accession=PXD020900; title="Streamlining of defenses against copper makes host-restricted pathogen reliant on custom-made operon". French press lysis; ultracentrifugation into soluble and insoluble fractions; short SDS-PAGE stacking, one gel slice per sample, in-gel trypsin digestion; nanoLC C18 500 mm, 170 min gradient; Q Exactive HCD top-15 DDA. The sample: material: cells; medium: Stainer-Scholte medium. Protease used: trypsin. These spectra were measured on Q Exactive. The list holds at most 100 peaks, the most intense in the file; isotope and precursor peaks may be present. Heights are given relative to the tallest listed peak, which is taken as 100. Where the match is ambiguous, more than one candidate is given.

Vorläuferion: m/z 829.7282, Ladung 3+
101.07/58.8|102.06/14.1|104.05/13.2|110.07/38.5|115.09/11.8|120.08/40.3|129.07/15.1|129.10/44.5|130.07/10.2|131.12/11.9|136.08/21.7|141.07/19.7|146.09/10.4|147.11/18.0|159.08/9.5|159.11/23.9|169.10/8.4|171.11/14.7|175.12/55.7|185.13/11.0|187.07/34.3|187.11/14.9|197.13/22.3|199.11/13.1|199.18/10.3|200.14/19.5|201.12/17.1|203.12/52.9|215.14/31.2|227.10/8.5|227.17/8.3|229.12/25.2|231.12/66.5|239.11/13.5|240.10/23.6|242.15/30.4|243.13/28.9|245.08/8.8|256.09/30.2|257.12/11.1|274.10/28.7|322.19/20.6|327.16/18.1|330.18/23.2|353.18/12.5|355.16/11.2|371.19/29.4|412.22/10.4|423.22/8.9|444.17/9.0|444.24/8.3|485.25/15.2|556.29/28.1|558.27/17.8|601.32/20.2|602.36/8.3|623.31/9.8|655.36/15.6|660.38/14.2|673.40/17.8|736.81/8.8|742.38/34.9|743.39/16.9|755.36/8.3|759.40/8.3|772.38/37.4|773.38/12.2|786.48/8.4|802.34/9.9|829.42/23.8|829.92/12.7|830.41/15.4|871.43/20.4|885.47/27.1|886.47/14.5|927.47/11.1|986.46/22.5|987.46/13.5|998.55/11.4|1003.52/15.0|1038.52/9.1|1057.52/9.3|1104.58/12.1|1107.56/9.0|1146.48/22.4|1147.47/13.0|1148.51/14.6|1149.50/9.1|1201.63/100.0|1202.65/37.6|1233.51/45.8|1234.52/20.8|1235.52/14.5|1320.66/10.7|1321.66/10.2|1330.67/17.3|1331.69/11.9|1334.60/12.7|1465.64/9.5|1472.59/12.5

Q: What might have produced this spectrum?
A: LSKDEQAIIQQSC[+57.0215]DESVAYFR
Match confidence: confident, 99%

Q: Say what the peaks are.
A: imm. Q (101.07); imm. E (102.06); imm. F (120.08); imm. Y (136.08); y_1 (175.12); b_2 (201.12); y_2 (322.19); int DEQA (444.17); b_4 (444.24); y_3 (485.25); y_4 (556.29); y_5 (655.36); y_12-NH3 2+ (736.81); y_6 (742.38); y_6 13C (743.39); b_7-NH3 (755.36); b_7 (772.38); b_7 13C (773.38); y_7 (871.43); b_8 (885.47); b_8 13C (886.47); y_8 (986.46); y_8 13C (987.46); b_9 (998.55); y_9 (1146.48); y_10 (1233.51); y_10 13C (1234.52); y_10 13C2 (1235.52)